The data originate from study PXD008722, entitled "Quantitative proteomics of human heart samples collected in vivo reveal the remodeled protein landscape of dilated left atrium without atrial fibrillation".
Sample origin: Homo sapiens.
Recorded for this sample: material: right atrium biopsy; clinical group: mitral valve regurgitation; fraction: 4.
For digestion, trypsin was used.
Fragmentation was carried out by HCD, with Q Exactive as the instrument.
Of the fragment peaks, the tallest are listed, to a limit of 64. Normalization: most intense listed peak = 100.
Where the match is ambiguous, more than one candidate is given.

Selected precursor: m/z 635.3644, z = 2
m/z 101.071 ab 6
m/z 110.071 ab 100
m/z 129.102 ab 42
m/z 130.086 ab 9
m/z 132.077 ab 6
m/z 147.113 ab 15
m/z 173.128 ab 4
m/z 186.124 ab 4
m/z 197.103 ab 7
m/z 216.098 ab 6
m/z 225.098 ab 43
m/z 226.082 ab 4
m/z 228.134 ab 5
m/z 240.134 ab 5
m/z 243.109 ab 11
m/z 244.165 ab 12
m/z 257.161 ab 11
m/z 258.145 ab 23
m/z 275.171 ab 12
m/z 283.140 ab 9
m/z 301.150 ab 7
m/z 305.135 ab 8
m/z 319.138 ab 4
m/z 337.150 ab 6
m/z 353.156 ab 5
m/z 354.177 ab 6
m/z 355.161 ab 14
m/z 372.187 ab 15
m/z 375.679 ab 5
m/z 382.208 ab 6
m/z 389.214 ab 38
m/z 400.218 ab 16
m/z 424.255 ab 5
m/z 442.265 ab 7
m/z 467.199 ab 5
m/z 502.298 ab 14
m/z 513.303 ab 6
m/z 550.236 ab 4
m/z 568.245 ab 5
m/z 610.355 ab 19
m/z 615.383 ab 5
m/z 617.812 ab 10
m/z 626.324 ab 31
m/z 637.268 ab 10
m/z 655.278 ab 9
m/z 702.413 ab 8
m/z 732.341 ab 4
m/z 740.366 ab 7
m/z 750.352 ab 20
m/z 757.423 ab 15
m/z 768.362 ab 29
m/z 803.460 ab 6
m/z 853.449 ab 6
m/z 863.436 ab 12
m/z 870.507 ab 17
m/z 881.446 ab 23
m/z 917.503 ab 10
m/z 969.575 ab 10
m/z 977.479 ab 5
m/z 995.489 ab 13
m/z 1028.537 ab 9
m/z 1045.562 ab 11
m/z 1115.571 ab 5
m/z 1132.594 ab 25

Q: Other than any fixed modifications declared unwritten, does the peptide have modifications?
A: Modifications to report: none.

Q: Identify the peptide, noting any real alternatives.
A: {"DGKVIFPAPTPK": "almost certain"}

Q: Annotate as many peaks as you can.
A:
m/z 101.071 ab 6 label ?
m/z 110.071 ab 100 label ?
m/z 129.102 ab 42 label y1-H2O
m/z 130.086 ab 9 label y1-NH3
m/z 132.077 ab 6 label ?
m/z 147.113 ab 15 label y1
m/z 173.128 ab 4 label ?
m/z 186.124 ab 4 label ?
m/z 197.103 ab 7 label ?
m/z 216.098 ab 6 label ?
m/z 225.098 ab 43 label ?
m/z 226.082 ab 4 label ?
m/z 228.134 ab 5 label ?
m/z 240.134 ab 5 label ?
m/z 243.109 ab 11 label ?
m/z 244.165 ab 12 label y2
m/z 257.161 ab 11 label ?
m/z 258.145 ab 23 label ?
m/z 275.171 ab 12 label ?
m/z 283.140 ab 9 label b3-H2O
m/z 301.150 ab 7 label b3
m/z 305.135 ab 8 label ?
m/z 319.138 ab 4 label ?
m/z 337.150 ab 6 label ?
m/z 353.156 ab 5 label ?
m/z 354.177 ab 6 label ?
m/z 355.161 ab 14 label ?
m/z 372.187 ab 15 label ?
m/z 375.679 ab 5 label ?
m/z 382.208 ab 6 label b4-H2O
m/z 389.214 ab 38 label ?
m/z 400.218 ab 16 label b4
m/z 424.255 ab 5 label y4-H2O
m/z 442.265 ab 7 label y4
m/z 467.199 ab 5 label ?
m/z 502.298 ab 14 label ?
m/z 513.303 ab 6 label b5
m/z 550.236 ab 4 label ?
m/z 568.245 ab 5 label ?
m/z 610.355 ab 19 label y6
m/z 615.383 ab 5 label ?
m/z 617.812 ab 10 label ?
m/z 626.324 ab 31 label ?
m/z 637.268 ab 10 label ?
m/z 655.278 ab 9 label ?
m/z 702.413 ab 8 label ?
m/z 732.341 ab 4 label ?
m/z 740.366 ab 7 label ?
m/z 750.352 ab 20 label ?
m/z 757.423 ab 15 label b7
m/z 768.362 ab 29 label ?
m/z 803.460 ab 6 label ?
m/z 853.449 ab 6 label ?
m/z 863.436 ab 12 label ?
m/z 870.507 ab 17 label y8
m/z 881.446 ab 23 label ?
m/z 917.503 ab 10 label ?
m/z 969.575 ab 10 label y9
m/z 977.479 ab 5 label ?
m/z 995.489 ab 13 label ?
m/z 1028.537 ab 9 label ?
m/z 1045.562 ab 11 label ?
m/z 1115.571 ab 5 label ?
m/z 1132.594 ab 25 label ?

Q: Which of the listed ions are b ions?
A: b3, b4, b5 and b7.